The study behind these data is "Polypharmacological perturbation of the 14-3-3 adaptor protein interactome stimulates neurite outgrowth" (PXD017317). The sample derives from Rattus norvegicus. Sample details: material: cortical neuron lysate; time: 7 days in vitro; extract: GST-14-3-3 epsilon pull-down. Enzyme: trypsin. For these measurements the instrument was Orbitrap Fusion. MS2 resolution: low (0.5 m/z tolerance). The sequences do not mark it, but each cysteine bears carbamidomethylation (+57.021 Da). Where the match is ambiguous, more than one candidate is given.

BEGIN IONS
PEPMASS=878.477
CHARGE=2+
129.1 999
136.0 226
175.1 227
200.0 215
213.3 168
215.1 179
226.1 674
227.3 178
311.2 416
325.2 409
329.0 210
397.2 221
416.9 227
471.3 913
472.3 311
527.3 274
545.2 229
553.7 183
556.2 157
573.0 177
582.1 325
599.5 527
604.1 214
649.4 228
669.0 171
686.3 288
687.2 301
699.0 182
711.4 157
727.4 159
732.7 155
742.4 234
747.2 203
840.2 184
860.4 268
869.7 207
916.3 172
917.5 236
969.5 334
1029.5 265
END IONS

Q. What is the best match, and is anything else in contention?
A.
1) KAESEELEIQKPQVK (almost certain, 99%)

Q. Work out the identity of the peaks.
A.
129.1  y1-H2O
200.0  b2
311.2  b3-H2O
329.0  b3
471.3  y4
472.3  y4 isotope
527.3  b5-H2O
545.2  b5
599.5  y5
727.4  y6
869.7  parent-H2O++
916.3  b8
969.5  y8
1029.5  b9

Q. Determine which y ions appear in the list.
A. y4, y5, y6 and y8.

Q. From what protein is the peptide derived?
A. SRC kinase signaling inhibitor 1 (Srcin1, Q9QXY2), residues 1074 to 1088.